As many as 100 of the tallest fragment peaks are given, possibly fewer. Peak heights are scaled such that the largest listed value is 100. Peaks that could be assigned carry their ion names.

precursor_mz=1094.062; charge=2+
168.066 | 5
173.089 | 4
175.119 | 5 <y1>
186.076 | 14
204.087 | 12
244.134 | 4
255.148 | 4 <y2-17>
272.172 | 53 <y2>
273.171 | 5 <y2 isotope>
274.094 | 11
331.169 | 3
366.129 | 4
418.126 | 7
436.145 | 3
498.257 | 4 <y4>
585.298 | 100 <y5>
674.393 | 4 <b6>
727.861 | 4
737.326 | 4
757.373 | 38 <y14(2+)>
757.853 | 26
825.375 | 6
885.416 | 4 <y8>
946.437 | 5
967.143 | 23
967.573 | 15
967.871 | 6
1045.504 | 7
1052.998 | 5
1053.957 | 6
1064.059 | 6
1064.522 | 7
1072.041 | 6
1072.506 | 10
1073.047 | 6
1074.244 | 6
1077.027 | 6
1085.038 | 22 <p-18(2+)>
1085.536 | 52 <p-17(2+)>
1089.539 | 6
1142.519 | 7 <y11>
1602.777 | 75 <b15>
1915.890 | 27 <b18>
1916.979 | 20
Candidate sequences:
* FLKAVDTNRASVGQDSPEPR, 90%
PTMs: none | Elemental formula: C93H151N29O32 | Bond coverage: 7 of 19 | Precursor neutral mass: 2186.109 Da

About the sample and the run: Source organism: Homo sapiens. Recorded for this sample: material: blood serum; clinical group: healthy; extract: endogenous peptides (below 10 kDa ultrafiltrate, C18 desalted). Data were acquired on peptides that had not been treated with a protease. Spectra from Q Exactive HF.